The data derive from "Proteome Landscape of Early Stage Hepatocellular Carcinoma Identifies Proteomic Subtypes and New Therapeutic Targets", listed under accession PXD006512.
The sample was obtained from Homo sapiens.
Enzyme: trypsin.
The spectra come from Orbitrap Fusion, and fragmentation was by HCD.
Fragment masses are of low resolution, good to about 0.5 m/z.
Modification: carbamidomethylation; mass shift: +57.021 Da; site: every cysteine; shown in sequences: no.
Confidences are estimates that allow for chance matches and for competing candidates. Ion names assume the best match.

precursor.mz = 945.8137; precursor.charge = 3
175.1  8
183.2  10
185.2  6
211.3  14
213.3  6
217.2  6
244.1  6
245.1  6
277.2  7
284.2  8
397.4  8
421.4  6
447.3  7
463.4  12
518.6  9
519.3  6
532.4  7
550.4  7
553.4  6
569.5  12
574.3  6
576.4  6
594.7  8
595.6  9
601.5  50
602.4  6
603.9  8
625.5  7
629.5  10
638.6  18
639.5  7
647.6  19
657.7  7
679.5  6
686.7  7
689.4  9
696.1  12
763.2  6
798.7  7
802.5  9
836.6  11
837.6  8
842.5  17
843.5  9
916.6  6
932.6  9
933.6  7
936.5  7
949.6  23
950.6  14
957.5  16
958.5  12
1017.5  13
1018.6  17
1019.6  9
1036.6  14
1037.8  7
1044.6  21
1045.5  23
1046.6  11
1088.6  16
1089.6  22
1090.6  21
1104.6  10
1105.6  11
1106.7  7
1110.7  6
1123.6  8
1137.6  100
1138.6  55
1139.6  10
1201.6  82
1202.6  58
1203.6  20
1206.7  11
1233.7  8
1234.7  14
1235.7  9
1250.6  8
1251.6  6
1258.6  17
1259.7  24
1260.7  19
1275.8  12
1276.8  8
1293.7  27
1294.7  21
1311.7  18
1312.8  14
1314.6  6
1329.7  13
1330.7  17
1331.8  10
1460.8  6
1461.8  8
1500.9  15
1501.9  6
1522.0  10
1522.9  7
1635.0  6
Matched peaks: {"175.1": "y1", "421.4": "y3", "211.3": "y3^2", "550.4": "y4", "679.5": "y5", "842.5": "y6", "957.5": "y7", "1104.6": "y8", "1201.6": "y9", "601.5": "y9^2", "1314.6": "y10", "763.2": "y12^2", "213.3": "b2", "463.4": "b4", "689.4": "b6", "836.6": "b7", "949.6": "b8", "1036.6": "b9", "1123.6": "b10", "1311.7": "b12", "1522.0": "b14", "1635.0": "b15", "1018.6": "b9-H2O", "1105.6": "b10-H2O", "1206.7": "b11-H2O", "1293.7": "b12-H2O", "647.6": "b12-H2O^2", "696.1": "b13-H2O^2", "185.2": "a2", "843.5": "y6 M+1", "950.6": "b8 M+1", "1019.6": "b9-H2O M+1", "1037.8": "b9 M+1", "1106.7": "b10-H2O M+1", "1202.6": "y9 M+1", "1294.7": "b12-H2O M+1", "1312.8": "b12 M+1", "1522.9": "b14 M+1"}
Best hit: VILHPEFLSSTSPLLPM[+15.9949]DYEEFVR (99%)
Molecular formula: C131H199N29O39S; Calculated monoisotopic mass: 2834.4201 Da; Precursor error: -0.3 ppm; Bonds covered: 17 of 23; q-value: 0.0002; From protein: Glycogen [starch] synthase, liver (GYS2, P54840); Taxon: Homo sapiens